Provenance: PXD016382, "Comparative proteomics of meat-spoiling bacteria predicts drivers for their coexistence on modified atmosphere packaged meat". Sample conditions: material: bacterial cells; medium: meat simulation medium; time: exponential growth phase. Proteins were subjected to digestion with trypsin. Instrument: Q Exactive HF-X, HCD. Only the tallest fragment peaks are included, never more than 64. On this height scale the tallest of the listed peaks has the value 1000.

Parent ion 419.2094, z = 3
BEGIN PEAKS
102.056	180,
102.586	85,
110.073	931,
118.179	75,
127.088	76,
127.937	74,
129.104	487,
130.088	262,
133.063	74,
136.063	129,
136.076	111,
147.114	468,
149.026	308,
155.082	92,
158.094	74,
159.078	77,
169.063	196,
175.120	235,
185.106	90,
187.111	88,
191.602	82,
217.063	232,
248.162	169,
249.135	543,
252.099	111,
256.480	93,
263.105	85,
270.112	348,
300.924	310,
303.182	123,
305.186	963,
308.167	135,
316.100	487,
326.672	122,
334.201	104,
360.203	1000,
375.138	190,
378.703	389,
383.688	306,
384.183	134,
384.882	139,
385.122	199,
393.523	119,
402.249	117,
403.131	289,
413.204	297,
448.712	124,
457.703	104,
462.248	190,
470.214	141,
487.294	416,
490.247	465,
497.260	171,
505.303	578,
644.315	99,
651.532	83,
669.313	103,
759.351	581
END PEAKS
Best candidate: (+27.99)-RAYAPGDHGAGR, 0.80
Observed mass: 1254.606 Da
Peak identities:
* 175.12 = y1
* 303.18 = y3
* 360.20 = y4
* 497.26 = y5
* 249.14 = y5²⁺
* 669.31 = y7
* 383.69 = y8²⁺
* 185.11 = b1
* 490.25 = b4
* 644.32 = b6
* 759.35 = b7
* 448.71 = b8²⁺
* 158.09 = y1-NH3
* 462.25 = a4
* 413.20 = precursor-H2O³⁺
* 270.11 = PGD internal
* 110.07 = immonium H
* 136.08 = immonium Y